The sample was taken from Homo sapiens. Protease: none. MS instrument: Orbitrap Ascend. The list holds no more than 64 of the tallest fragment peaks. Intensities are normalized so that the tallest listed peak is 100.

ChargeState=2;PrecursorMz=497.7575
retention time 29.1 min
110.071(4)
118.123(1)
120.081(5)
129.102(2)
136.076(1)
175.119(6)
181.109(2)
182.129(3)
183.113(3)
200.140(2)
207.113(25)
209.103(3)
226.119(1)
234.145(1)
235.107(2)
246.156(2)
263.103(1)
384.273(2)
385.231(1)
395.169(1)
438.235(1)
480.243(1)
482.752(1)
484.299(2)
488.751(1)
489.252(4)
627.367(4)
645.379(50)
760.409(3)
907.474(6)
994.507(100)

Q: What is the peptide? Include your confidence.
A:
  SFDGSVRAR (99%)

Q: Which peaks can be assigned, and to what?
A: 120.081 immonium F, 175.119 y1, 207.113 a2, 235.107 b2, 246.156 y2, 263.103 int FD, 385.231 y3-NH3, 484.299 y4-NH3, 488.751 p-H2O++, 627.367 y6-H2O, 645.379 y6, 760.409 y7, 907.474 y8, 994.507 p

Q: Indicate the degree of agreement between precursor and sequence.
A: Against the calculated m/z of 497.7569, the error is +1.3 ppm.

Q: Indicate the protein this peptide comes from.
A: Nucleolin (NCL, P19338), residues 591 to 599.

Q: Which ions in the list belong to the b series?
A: b2.